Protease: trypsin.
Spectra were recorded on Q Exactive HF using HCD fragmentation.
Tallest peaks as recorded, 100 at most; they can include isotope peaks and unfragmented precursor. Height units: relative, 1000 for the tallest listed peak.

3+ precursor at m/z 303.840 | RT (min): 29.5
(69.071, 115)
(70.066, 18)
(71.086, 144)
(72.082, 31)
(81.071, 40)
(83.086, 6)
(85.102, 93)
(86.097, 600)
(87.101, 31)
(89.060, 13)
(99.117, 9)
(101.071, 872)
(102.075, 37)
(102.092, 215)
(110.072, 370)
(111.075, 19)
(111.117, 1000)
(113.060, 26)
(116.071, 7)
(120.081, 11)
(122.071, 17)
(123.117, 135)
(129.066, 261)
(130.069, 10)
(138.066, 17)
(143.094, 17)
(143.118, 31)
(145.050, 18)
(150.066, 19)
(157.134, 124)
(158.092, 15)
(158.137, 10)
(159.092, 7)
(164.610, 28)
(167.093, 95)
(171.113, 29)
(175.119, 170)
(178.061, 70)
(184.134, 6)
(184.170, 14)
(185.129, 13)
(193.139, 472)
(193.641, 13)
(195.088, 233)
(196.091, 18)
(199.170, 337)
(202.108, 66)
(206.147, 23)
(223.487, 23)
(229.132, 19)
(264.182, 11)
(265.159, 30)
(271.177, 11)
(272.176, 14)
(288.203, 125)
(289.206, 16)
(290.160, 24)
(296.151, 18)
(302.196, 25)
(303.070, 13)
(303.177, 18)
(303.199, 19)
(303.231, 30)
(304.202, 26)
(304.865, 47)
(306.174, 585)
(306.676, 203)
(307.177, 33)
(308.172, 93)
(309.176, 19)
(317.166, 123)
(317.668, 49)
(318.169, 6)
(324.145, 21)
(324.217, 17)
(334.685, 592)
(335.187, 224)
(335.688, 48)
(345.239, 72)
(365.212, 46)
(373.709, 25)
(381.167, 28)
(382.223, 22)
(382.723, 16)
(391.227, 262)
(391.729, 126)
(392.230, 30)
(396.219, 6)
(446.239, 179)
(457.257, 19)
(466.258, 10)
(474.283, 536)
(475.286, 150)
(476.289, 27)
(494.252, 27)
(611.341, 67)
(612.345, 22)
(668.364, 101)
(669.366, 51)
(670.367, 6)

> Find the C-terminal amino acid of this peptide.
Arginine, R.

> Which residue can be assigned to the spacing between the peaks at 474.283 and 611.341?
Gap: 137.058 | Match: histidine (H) | Residue mass: 137.059

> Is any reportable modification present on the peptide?
No, nothing to report.

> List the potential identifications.
GALGHWIR
Match confidence: 0.99

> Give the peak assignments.
175.119: y1, 288.203: y2, 474.283: y3, 611.341: y4, 306.174: y4^2, 668.364: y5, 334.685: y5^2, 391.227: y6^2, 129.066: b2, 158.092: y1-NH3, 271.177: y2-NH3, 457.257: y3-NH3, 229.132: y3-NH3^2, 101.071: a2, 143.118: internal LG-CO, 157.134: internal AL-CO, 167.093: internal GH-CO, 171.113: internal LG, 185.129: internal AL, 195.088: internal GH, 296.151: internal HW-CO, 308.172: internal LGH, 324.145: internal HW, 381.167: internal GHW, 494.252: internal LGHW, 86.097: immonium L/I, 110.072: immonium H, 159.092: immonium W, 87.101: immonium L/I isotope, 102.075: a2 isotope, 111.075: immonium H isotope, 130.069: b2 isotope, 158.137: internal AL-CO isotope, 196.091: internal GH isotope, 289.206: y2 isotope, 306.676: y4^2 isotope, 307.177: y4^2 2nd isotope, 309.176: internal LGH isotope, 335.187: y5^2 isotope, 335.688: y5^2 2nd isotope, 391.729: y6^2 isotope, 392.230: y6^2 2nd isotope, 475.286: y3 isotope, 476.289: y3 2nd isotope, 612.345: y4 isotope, 669.366: y5 isotope, 670.367: y5 2nd isotope

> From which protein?
Uptake hydrogenase large subunit (hoxG, P31891), residues 531 to 538.